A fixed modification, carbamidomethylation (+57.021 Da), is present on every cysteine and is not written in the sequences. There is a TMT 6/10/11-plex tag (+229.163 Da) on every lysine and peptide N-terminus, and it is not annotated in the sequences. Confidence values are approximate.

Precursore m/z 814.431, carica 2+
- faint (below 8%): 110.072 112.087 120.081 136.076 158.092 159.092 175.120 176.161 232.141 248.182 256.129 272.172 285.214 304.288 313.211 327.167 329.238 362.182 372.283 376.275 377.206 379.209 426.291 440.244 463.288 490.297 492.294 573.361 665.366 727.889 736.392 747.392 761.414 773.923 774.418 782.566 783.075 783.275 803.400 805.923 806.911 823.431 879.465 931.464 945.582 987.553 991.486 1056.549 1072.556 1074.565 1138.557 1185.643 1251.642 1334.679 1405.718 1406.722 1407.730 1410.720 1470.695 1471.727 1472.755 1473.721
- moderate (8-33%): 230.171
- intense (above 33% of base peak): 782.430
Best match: M(ox)LFNQQELFGR (prob. 99%)
Cleavages seen: 8 of 10 | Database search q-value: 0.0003 | Order taken from the database: N4-Q5, Q6-E7
Peak annotations:
imm(R-17) 112.087
imm(F) 120.081
y1-17 158.092
y1 175.120
whole tag 230.171
y2 232.141
y3-17 362.182
b1 377.206
y3 379.209
b2-64 426.291
b2 490.297
y4 492.294
b3-64 573.361
parent-64(2+) 782.430
parent-17(2+) 805.923
b5 879.465
y8 991.486
y9 1138.557
b8-64 1185.643
y10 1251.642

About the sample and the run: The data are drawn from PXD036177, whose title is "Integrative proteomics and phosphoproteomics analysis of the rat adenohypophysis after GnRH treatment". The sample material stems from Rattus norvegicus. Recorded for this sample: material: adenohypophysis; multiplexed conditions: negative control and GnRH (gonadorelin) treated. enzyme=trypsin. Fragmentation: HCD; instrument: Q Exactive HF.